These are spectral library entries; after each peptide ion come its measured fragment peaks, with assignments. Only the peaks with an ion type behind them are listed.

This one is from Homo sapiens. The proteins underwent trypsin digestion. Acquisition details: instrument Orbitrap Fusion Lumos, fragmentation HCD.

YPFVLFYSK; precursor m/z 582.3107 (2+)
120.081 | 30 [imm. F]
129.102 | 17 [y1-H2O+]
130.087 | 11 [y1-NH3+]
136.076 | 100 [imm. Y]
147.113 | 21 [y1+]
217.134 | 35 [PF-CO internal]
233.129 | 44 [a2+]
234.146 | 38 [y2+]
245.129 | 47 [PF internal]
247.144 | 10 [FV internal]
261.124 | 28 [b2+]
311.142 | 10 [FY internal]
344.198 | 27 [PFV internal]
397.210 | 24 [y3+]
500.781 | 91 [y8++]
544.278 | 28 [y4+]
657.364 | 60 [y5+]
756.433 | 68 [y6+]
903.502 | 93 [y7+]
1000.554 | 34 [y8+]
Conf.: secure, 99%